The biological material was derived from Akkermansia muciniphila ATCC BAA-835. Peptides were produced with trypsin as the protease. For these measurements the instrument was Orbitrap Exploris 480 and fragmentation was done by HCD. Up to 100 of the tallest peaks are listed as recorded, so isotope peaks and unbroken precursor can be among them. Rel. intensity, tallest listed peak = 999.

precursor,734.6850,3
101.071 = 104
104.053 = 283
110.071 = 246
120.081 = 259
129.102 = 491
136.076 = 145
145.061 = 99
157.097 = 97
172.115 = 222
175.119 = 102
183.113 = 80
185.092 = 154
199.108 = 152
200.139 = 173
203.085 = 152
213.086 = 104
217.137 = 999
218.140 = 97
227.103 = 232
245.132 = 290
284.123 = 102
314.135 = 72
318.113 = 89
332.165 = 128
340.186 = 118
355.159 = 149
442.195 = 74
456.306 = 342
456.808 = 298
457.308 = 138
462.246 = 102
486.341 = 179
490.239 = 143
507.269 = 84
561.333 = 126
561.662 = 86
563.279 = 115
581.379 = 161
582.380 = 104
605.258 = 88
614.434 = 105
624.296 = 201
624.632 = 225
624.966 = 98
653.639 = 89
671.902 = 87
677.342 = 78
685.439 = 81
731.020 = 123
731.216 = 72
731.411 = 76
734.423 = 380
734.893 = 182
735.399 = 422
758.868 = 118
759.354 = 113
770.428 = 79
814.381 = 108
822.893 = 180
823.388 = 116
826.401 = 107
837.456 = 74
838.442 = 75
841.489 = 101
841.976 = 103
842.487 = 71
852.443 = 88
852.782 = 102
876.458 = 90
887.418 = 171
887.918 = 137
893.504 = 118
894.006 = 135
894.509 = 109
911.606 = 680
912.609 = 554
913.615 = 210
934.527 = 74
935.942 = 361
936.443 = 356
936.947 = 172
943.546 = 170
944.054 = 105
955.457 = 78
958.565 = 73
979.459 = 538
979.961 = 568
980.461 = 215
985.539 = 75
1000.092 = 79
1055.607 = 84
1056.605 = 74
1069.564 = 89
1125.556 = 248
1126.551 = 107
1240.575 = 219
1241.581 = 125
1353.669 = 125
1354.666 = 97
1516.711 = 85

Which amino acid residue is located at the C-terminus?
K, lysine.

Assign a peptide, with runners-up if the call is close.
- MISPEQYIDGLEWRYACK - almost certain

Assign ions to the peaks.
101.071 -> immonium Q, 104.053 -> immonium M, 129.102 -> y1-H2O, 136.076 -> immonium Y, 217.137 -> a2, 218.140 -> a2 isotope, 245.132 -> b2, 314.135 -> internal-SPE, 332.165 -> b3, 355.159 -> internal-PEQ, 442.195 -> internal-SPEQ, 563.279 -> y9++, 624.296 -> y15+++, 624.632 -> y15+++ isotope, 624.966 -> y15+++ 2nd isotope, 677.342 -> y11++, 758.868 -> y12++, 814.381 -> y13-NH3++, 822.893 -> y13++, 823.388 -> y13++ isotope, 826.401 -> y6, 887.418 -> y14++, 887.918 -> y14++ isotope, 935.942 -> y15++, 936.443 -> y15++ isotope, 936.947 -> y15++ 2nd isotope, 955.457 -> y7, 979.459 -> y16++, 979.961 -> y16++ isotope, 980.461 -> y16++ 2nd isotope, 1125.556 -> y9, 1126.551 -> y9 isotope, 1240.575 -> y10, 1241.581 -> y10 isotope, 1353.669 -> y11, 1354.666 -> y11 isotope, 1516.711 -> y12
Probably mixed in: QVAAHPDAVALIVRSEKVTPEIMDALPSLKLVVR, 5+, precursor 734.02. Ions: 175.119 -> y1, 486.341 -> y4, 507.269 -> b5, 614.434 -> y5, 911.606 -> y8